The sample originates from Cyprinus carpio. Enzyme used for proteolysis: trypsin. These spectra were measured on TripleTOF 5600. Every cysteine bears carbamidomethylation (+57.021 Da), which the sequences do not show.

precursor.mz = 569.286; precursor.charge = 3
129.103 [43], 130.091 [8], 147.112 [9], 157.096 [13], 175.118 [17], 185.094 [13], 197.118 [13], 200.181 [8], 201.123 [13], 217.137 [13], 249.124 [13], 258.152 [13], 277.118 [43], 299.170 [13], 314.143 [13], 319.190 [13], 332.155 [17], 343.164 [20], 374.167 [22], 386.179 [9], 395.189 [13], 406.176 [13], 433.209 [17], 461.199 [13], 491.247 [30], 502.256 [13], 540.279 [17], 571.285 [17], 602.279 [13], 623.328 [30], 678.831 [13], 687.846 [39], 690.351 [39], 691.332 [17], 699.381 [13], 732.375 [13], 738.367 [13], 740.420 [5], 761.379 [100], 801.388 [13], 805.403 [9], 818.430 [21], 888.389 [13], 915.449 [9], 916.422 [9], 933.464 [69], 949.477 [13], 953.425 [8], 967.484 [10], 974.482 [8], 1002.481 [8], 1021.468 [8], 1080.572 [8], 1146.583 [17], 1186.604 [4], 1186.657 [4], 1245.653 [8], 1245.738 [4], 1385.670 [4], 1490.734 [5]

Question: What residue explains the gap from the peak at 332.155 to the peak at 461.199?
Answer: That is a gap of 129.044, so it matches glutamate (E) (residue mass 129.043).

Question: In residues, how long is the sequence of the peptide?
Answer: Its length is 16 residues.

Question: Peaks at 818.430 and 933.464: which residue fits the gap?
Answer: The gap amounts to 115.034; the matching residue is aspartate (D) at residue mass 115.027.

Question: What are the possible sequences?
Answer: SPFEVNVDKAQGDATK - 99%

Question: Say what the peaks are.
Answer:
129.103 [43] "y1-18", 130.091 [8] "?", 147.112 [9] "y1", 157.096 [13] "a2", 175.118 [17] "?", 185.094 [13] "b2", 197.118 [13] "?", 200.181 [8] "?", 201.123 [13] "?", 217.137 [13] "?", 249.124 [13] "internal FE-28", 258.152 [13] "?", 277.118 [43] "internal FE", 299.170 [13] "?", 314.143 [13] "?", 319.190 [13] "?", 332.155 [17] "b3", 343.164 [20] "internal EVN", 374.167 [22] "?", 386.179 [9] "?", 395.189 [13] "?", 406.176 [13] "?", 433.209 [17] "a4", 461.199 [13] "b4", 491.247 [30] "y5", 502.256 [13] "?", 540.279 [17] "?", 571.285 [17] "?", 602.279 [13] "y6-17", 623.328 [30] "y12(2+)", 678.831 [13] "y13-18(2+)", 687.846 [39] "y13(2+)", 690.351 [39] "y7", 691.332 [17] "?", 699.381 [13] "?", 732.375 [13] "?", 738.367 [13] "?", 740.420 [5] "?", 761.379 [100] "y14(2+)", 801.388 [13] "y15-17(2+)", 805.403 [9] "?", 818.430 [21] "y8", 888.389 [13] "?", 915.449 [9] "y9-18", 916.422 [9] "y9-17", 933.464 [69] "y9", 949.477 [13] "?", 953.425 [8] "?", 967.484 [10] "?", 974.482 [8] "?", 1002.481 [8] "?", 1021.468 [8] "?", 1080.572 [8] "?", 1146.583 [17] "y11", 1186.604 [4] "?", 1186.657 [4] "?", 1245.653 [8] "y12", 1245.738 [4] "?", 1385.670 [4] "?", 1490.734 [5] "?"

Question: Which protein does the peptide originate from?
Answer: Filamin B (A0A8C1Z3X5), residues 340 to 355 (shared; other genes: 6).

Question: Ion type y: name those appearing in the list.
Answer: y1, y5, y7, y8, y9, y11, y12, y13 and y14.